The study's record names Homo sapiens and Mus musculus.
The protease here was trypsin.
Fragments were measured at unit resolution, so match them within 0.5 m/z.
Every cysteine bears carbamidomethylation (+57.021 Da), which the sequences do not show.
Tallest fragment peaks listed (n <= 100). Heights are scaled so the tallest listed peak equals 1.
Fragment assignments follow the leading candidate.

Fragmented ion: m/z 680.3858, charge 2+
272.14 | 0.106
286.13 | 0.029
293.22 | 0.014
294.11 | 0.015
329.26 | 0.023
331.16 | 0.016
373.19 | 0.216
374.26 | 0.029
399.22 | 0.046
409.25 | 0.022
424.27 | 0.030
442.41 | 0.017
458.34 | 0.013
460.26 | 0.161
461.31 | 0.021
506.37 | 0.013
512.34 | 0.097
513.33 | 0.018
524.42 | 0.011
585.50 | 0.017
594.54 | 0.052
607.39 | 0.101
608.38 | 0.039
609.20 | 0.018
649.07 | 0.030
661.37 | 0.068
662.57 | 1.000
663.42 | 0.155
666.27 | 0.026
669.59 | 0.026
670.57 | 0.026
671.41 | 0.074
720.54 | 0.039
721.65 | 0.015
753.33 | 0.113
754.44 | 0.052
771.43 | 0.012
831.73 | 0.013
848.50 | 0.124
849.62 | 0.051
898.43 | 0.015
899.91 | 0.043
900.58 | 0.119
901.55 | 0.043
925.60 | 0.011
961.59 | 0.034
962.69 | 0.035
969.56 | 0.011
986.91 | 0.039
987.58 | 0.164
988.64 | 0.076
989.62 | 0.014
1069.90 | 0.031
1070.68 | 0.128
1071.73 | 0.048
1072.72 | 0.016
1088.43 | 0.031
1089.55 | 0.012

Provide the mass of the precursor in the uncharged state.
1358.757 Da, found by subtracting 1.00728 from the m/z and multiplying the difference by 2.

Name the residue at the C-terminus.
R (arginine).

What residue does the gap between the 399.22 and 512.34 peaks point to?
The match is leucine or isoleucine (L/I): gap 113.12, residue mass 113.08.

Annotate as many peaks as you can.
272.14 (y2), 373.19 (y3), 460.26 (y4), 607.39 (y5), 720.54 (y6), 848.50 (y7), 961.59 (y8), 594.54 (y10^2), 286.13 (b2), 399.22 (b3), 512.34 (b4), 753.33 (b6), 900.58 (b7), 987.58 (b8), 1070.68 (b9-H2O), 671.41 (prec-H2O^2), 374.26 (y3 M+1), 461.31 (y4 M+1), 513.33 (b4 M+1), 608.38 (y5 M+1), 721.65 (y6 M+1), 754.44 (b6 M+1), 849.62 (y7 M+1), 901.55 (b7 M+1), 988.64 (b8 M+1)

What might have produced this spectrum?
(+43.01)-ELLIQIFSTPR, very likely, 90%